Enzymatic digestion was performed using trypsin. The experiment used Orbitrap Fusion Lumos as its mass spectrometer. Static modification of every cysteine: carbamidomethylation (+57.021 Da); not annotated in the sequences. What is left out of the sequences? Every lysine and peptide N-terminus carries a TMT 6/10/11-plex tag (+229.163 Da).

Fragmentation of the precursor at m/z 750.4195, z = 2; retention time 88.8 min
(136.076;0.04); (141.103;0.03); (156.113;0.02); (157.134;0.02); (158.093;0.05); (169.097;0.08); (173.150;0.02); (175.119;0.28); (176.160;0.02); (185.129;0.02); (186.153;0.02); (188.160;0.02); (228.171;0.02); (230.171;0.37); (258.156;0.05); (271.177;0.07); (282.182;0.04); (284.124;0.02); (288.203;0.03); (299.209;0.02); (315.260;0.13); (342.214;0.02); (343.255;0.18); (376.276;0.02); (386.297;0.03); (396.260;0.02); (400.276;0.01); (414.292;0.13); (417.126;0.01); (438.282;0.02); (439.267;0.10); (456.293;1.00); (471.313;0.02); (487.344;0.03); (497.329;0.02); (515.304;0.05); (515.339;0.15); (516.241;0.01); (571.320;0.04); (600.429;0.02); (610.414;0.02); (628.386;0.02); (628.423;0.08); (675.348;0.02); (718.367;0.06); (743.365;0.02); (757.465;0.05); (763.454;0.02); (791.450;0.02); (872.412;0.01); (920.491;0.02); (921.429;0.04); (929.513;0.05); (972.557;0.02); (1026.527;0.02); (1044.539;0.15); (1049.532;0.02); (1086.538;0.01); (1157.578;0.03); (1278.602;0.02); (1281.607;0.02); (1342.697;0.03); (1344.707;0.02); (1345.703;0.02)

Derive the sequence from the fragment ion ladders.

Neutral precursor mass: 1498.824 Da, from m/z 750.4195 at charge 2+.

y-ion series, C-terminus onward, starting at 19.018 (water plus a proton):
y1 175.119: +156.101 = R
y2 288.203: +113.084 = L/I
y4 456.293: +168.090 = possibly A + P (order not shown)
y5 571.320: +115.027 = D
y7 743.365: +172.045 = possibly D + G (order not shown)
y8 872.412: +129.047 = E
y10 1086.538: +214.126 = possibly L/I + T (order not shown)
y11 1157.578: +71.040 = A
Beyond the last y ion, up to the whole peptide (MH+): 342.25 = L/I with the terminal +229.16

Beginning at a proton (1.007), read the b ions from the N-terminus:
b1 343.255: +342.248 = L/I with the terminal +229.16
b2 414.292: +71.037 = A
b3 515.339: +101.047 = T
b4 628.423: +113.084 = L/I
b5 757.465: +129.042 = E
b7 929.513: +172.048 = possibly D + G (order not shown)
b8 1044.539: +115.026 = D

These singly charged ions give only part of the sequence: LATLE{172.048}D{168.090}LR. Leu and Ile weigh the same, so both are written L.

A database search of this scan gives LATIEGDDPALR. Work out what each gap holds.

GD accounts for the 172.048 gap (calc. 172.048).
PA accounts for the 168.090 gap (calc. 168.090).
Peptide mass: 1498.819 Da (calculated).

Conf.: confident
Ions assigned:
y4 456.293
cleaved tag 230.171
y1 175.119
b1 343.255
b3 515.339
b8 1044.539
b2 414.292
a1 315.260
y4-NH3 439.267
b4 628.423
int(PA) 169.097
y2-NH3 271.177
y1-NH3 158.093
b7 929.513
b5 757.465
int(PAL) 282.182
y5 571.320
int(PA-CO) 141.103
y2 288.203
y11 1157.578
a2 386.297
a3 487.344
b3-H2O 497.329
a4 600.429
y4-H2O 438.282
y3-NH3 342.214
y7 743.365
b8-H2O 1026.527
int(AL) 185.129
b4-H2O 610.414
int(DPA) 284.124
int(AL-CO) 157.134
y10 1086.538
y8 872.412
int(EGDD) 417.126
Probably co-isolated: LGDLYEEEM(ox)R [z=2] - b2 400.276, b3 515.304, b4 628.386, b5 791.450, b6 920.491, b7 1049.532